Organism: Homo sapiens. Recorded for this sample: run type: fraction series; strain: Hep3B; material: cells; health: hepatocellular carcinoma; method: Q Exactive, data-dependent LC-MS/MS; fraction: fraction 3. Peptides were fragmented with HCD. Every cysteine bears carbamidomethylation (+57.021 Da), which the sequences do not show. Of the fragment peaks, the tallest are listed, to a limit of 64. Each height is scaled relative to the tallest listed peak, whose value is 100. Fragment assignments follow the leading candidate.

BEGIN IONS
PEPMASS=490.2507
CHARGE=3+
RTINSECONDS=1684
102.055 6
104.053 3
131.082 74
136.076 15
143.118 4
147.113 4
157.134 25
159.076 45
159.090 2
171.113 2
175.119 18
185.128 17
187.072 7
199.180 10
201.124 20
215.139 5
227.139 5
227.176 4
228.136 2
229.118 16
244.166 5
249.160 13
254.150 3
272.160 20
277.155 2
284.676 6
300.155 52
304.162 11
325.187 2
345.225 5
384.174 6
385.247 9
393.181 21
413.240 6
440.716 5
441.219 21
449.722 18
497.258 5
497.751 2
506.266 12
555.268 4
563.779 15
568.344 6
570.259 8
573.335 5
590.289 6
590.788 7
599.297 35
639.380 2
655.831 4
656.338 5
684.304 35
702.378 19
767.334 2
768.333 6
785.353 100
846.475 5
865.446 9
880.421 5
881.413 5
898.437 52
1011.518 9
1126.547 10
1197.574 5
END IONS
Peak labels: {"785.35": "y6", "131.08": "a2", "300.16": "int. IAD", "898.44": "y7", "159.08": "b2", "684.30": "y5", "599.30": "y10++", "157.13": "int. AI-CO", "441.22": "y3", "393.18": "y6++", "272.16": "b3", "201.12": "int. DL-CO", "449.72": "y7++", "175.12": "y1", "185.13": "int. AI", "229.12": "int. DL", "563.78": "y9++", "506.27": "y8++", "304.16": "y2", "1126.55": "y9", "199.18": "int. LL-CO", "1011.52": "y8", "570.26": "y4", "187.07": "int. AD", "590.79": "y10-NH3++", "590.29": "y10-H2O++", "102.06": "imm E", "413.24": "int. IADL", "768.33": "y6-NH3", "384.17": "y6-H2O++", "215.14": "int. LT", "881.41": "y7-NH3", "244.17": "a3", "656.34": "y11++ M+1", "440.72": "y7-H2O++", "880.42": "y7-H2O", "1197.57": "y10", "497.26": "y8-H2O++", "555.27": "y9-NH3++", "227.18": "int. LL", "655.83": "y11++", "254.15": "b3-H2O", "767.33": "y6-H2O", "325.19": "b4-H2O", "497.75": "y8-NH3++"}
Likeliest peptide: SAIADLLTNEHER (0.99)
Molecular formula: C61H101N19O23; Calculated monoisotopic mass: 1467.7318 Da; Matched intensity: 86%; Cleavages seen: 11 of 12; Protein match: Catenin delta-1 (CTNND1, O60716); Protein positions: 713-725; Organism: Homo sapiens; Observed mass: 1467.730 Da